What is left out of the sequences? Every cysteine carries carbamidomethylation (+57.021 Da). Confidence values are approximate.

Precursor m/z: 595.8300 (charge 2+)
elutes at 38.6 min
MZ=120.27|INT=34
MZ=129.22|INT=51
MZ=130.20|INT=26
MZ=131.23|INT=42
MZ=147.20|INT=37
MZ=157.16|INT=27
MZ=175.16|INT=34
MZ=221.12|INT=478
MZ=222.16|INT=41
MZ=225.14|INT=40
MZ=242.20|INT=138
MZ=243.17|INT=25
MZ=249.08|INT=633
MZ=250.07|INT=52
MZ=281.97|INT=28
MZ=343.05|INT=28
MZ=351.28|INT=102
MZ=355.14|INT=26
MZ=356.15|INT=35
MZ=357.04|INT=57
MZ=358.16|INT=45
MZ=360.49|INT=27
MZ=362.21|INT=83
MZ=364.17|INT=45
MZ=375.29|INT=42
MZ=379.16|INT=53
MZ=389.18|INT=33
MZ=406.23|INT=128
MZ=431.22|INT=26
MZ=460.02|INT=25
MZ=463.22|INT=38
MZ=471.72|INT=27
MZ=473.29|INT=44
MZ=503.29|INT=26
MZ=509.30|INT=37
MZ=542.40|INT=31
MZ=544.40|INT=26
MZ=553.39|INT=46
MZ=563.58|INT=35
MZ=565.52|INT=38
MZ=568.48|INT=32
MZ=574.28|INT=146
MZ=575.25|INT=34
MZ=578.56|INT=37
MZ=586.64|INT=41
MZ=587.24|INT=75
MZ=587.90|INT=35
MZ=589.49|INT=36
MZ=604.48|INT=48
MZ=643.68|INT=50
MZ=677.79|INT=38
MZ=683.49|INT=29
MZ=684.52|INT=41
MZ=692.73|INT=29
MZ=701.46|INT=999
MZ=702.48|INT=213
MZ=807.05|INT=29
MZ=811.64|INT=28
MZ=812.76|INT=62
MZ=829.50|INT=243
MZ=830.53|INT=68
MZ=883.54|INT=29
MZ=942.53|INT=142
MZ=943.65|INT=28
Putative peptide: TFIQPTQTVR (almost certain)
Molecular formula: C53H87N15O16; Intensity explained: 62%; Cleavages seen: 6 of 9; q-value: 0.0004; Taxon: Methylorubrum extorquens; Neutral mass: 1189.645 Da; Residues whose order the peaks leave open: T1-F2, P5-T6, T8-V9
Fragment ions:
MZ=120.27|INT=34 (none)
MZ=129.22|INT=51 (none)
MZ=130.20|INT=26 (none)
MZ=131.23|INT=42 (none)
MZ=147.20|INT=37 (none)
MZ=157.16|INT=27 (y1-H2O)
MZ=175.16|INT=34 (y1)
MZ=221.12|INT=478 (a2)
MZ=222.16|INT=41 (none)
MZ=225.14|INT=40 (none)
MZ=242.20|INT=138 (none)
MZ=243.17|INT=25 (none)
MZ=249.08|INT=633 (b2)
MZ=250.07|INT=52 (none)
MZ=281.97|INT=28 (none)
MZ=343.05|INT=28 (none)
MZ=351.28|INT=102 (y6++)
MZ=355.14|INT=26 (none)
MZ=356.15|INT=35 (none)
MZ=357.04|INT=57 (none)
MZ=358.16|INT=45 (none)
MZ=360.49|INT=27 (none)
MZ=362.21|INT=83 (b3)
MZ=364.17|INT=45 (none)
MZ=375.29|INT=42 (y3)
MZ=379.16|INT=53 (none)
MZ=389.18|INT=33 (none)
MZ=406.23|INT=128 (y7-H2O++)
MZ=431.22|INT=26 (none)
MZ=460.02|INT=25 (none)
MZ=463.22|INT=38 (none)
MZ=471.72|INT=27 (none)
MZ=473.29|INT=44 (b4-NH3)
MZ=503.29|INT=26 (y4)
MZ=509.30|INT=37 (none)
MZ=542.40|INT=31 (none)
MZ=544.40|INT=26 (none)
MZ=553.39|INT=46 (none)
MZ=563.58|INT=35 (none)
MZ=565.52|INT=38 (none)
MZ=568.48|INT=32 (none)
MZ=574.28|INT=146 (none)
MZ=575.25|INT=34 (none)
MZ=578.56|INT=37 (none)
MZ=586.64|INT=41 (none)
MZ=587.24|INT=75 (none)
MZ=587.90|INT=35 (none)
MZ=589.49|INT=36 (none)
MZ=604.48|INT=48 (none)
MZ=643.68|INT=50 (none)
MZ=677.79|INT=38 (none)
MZ=683.49|INT=29 (none)
MZ=684.52|INT=41 (none)
MZ=692.73|INT=29 (none)
MZ=701.46|INT=999 (y6)
MZ=702.48|INT=213 (y6 isotope)
MZ=807.05|INT=29 (none)
MZ=811.64|INT=28 (none)
MZ=812.76|INT=62 (none)
MZ=829.50|INT=243 (y7)
MZ=830.53|INT=68 (y7 isotope)
MZ=883.54|INT=29 (none)
MZ=942.53|INT=142 (y8)
MZ=943.65|INT=28 (y8 isotope)

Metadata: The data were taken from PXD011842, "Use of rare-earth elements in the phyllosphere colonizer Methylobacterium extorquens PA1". In terms of species, the sample is from Methylorubrum extorquens PA1. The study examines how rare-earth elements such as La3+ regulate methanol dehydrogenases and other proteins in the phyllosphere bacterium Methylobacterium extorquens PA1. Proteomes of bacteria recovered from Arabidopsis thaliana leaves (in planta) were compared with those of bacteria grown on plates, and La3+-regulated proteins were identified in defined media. The sample: strain: PA1; material: bacterial cells. The proteins were cleaved with trypsin. MS/MS on Orbitrap Fusion, fragmentation by HCD. Expect fragment mass errors of up to 0.5 m/z.